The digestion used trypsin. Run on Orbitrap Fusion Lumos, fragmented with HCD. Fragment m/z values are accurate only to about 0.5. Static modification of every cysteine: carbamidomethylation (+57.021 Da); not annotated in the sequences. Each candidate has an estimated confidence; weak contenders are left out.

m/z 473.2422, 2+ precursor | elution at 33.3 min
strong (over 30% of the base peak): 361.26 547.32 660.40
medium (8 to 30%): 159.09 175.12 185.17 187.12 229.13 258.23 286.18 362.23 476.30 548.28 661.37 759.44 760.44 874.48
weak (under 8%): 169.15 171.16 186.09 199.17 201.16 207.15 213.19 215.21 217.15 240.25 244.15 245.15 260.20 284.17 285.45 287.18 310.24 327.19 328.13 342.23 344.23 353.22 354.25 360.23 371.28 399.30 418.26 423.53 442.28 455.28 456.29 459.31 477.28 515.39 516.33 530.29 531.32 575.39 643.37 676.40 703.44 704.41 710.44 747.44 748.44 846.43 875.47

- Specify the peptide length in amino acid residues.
  Number of residues: 8.

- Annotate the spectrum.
  175.12  y1
361.26  y2
476.30  y3
547.32  y4
660.40  y5
759.44  y6
874.48  y7
187.12  b2
286.18  b3
399.30  b4
344.23  y2-NH3
459.31  y3-NH3
530.29  y4-NH3
643.37  y5-NH3
169.15  b2-H2O
258.23  a3
442.28  a5
362.23  y2 iso1
477.28  y3 iso1
548.28  y4 iso1
661.37  y5 iso1
760.44  y6 iso1
875.47  y7 iso1

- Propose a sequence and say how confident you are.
  #1 ADVLADWR (prob. 99%)

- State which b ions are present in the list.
  b2, b3 and b4.

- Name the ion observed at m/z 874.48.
  Identity of m/z 874.48: y7 - the last 7 residues (DVLADWR), charge 1+.

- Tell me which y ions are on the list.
  y1, y2, y3, y4, y5, y6 and y7.

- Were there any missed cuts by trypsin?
  No missed sites.